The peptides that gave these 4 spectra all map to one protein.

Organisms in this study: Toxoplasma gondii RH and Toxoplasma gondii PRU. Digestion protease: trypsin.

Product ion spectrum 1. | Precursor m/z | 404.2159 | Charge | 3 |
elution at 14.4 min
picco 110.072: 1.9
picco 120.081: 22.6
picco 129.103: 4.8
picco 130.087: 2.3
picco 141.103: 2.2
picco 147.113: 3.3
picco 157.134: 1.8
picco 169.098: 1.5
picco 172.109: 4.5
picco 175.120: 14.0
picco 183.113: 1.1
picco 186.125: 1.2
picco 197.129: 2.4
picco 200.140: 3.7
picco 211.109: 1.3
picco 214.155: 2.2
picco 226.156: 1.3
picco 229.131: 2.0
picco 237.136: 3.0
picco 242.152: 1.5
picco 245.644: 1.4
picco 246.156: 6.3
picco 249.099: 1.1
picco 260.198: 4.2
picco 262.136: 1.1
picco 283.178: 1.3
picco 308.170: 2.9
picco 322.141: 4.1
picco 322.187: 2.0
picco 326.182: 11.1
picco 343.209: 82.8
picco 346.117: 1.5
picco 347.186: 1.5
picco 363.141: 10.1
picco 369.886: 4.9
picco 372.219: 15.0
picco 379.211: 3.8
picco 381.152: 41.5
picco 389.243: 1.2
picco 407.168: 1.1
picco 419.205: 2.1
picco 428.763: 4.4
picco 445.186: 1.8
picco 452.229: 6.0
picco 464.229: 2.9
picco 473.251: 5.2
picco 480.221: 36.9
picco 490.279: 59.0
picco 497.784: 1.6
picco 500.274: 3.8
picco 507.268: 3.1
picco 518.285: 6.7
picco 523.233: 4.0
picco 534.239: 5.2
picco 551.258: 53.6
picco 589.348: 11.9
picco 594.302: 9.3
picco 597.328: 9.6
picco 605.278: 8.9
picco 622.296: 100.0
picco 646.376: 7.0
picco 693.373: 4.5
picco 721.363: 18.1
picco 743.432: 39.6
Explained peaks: 110.072: imm(H); 120.081: imm(F); 141.103: PA-CO internal; 169.098: PA internal; 172.109: y3^2; 175.120: y1; 229.131: y2-NH3; 237.136: HV internal; 242.152: VAA internal; 245.644: y4^2; 246.156: y2; 308.170: HVA internal; 326.182: y3-NH3; 343.209: y3; 363.141: b3-H2O; 379.211: HVAA internal; 381.152: b3; 452.229: a4; 473.251: y4-NH3; 480.221: b4; 490.279: y4; 551.258: b5; 589.348: y5; 594.302: a6; 622.296: b6; 693.373: a7; 721.363: b7
Match: DQHVAAVFPAR (confident)
Probably co-isolated: NIQLPKEEIK (3+, m/z 404.57): 147.113: y1; 260.198: y2; 389.243: y3; 518.285: y4; 646.376: y5; 743.432: y6

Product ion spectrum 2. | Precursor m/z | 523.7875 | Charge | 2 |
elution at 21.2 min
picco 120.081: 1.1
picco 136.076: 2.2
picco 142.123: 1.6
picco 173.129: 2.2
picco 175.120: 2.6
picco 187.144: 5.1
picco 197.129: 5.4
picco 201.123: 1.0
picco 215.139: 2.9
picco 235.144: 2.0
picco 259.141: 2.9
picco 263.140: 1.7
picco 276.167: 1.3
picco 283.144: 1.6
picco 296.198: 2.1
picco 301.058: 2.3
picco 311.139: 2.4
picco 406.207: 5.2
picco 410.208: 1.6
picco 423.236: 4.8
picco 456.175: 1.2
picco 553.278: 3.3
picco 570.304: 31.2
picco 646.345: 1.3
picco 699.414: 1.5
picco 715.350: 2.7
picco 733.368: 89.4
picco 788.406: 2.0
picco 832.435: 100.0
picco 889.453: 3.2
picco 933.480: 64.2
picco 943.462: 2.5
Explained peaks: 120.081: imm(F); 136.076: imm(Y); 173.129: TV-CO internal; 175.120: y1; 187.144: a2; 197.129: b2-H2O; 201.123: TV internal; 215.139: b2; 235.144: VY-CO internal; 259.141: y2-NH3; 263.140: VY internal; 276.167: y2; 283.144: YF-CO internal; 296.198: b3-H2O; 311.139: YF internal; 406.207: y3-NH3; 410.208: VYF internal; 423.236: y3; 553.278: y4-NH3; 570.304: y4; 733.368: y5; 832.435: y6; 933.480: y7
Match: ITVYFFTR (confident)

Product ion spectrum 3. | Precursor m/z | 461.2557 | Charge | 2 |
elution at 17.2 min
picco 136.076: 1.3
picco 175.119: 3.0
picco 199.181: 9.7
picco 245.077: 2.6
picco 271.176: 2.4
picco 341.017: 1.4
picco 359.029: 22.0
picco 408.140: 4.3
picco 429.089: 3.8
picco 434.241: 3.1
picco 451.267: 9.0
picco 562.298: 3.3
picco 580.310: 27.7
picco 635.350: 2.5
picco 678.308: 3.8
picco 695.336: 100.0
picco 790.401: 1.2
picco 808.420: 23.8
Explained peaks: 136.076: imm(Y); 175.119: y1; 199.181: a2; 245.077: DE internal; 271.176: y2-NH3; 408.140: DEY internal; 434.241: y3-NH3; 451.267: y3; 562.298: y4-H2O; 580.310: y4; 678.308: y5-NH3; 695.336: y5; 808.420: y6
Match: LIDEYLR (confident)

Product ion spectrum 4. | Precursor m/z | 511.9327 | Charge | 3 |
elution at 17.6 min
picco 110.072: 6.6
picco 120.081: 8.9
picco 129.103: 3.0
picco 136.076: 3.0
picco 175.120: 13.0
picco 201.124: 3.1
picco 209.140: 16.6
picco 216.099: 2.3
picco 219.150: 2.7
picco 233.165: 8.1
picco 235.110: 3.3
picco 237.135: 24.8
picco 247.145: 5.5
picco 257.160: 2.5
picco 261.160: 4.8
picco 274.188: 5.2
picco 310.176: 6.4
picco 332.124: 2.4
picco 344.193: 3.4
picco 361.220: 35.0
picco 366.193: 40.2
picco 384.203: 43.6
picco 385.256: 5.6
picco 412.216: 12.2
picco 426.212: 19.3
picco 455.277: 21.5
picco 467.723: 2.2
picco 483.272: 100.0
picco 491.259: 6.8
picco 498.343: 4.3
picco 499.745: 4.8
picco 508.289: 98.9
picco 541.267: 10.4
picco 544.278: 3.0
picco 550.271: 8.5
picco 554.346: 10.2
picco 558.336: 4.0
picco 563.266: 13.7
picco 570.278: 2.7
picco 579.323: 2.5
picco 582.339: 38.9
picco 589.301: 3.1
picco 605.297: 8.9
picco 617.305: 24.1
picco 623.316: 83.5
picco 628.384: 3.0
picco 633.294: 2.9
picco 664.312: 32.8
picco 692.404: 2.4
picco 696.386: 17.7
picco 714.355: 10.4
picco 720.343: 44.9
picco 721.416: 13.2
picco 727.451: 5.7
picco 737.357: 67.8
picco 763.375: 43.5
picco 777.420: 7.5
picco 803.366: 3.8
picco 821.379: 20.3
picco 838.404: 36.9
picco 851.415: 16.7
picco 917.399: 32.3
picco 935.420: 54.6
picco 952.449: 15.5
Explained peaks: 110.072: imm(H); 120.081: imm(F); 175.120: y1; 209.140: a2; 216.099: NT internal; 219.150: VF-CO internal; 235.110: FS internal; 237.135: b2; 247.145: VF internal; 257.160: y2-NH3; 274.188: y2; 344.193: y3-NH3; 361.220: y3; 366.193: b3-H2O; 384.203: b3; 455.277: a4; 467.723: y8-H2O^2; 483.272: b4; 491.259: y4-NH3; 508.289: y4; 554.346: a5; 582.339: b5; 623.316: y5; 696.386: b6; 737.357: y6; 821.379: y7-NH3; 838.404: y7; 935.420: y8-NH3; 952.449: y8
Match: HVFVVNTNDFSVR (confident)

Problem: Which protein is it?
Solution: Corepressor complex CRC230 (BN1205_106750, A0A0F7V117, Toxoplasma gondii).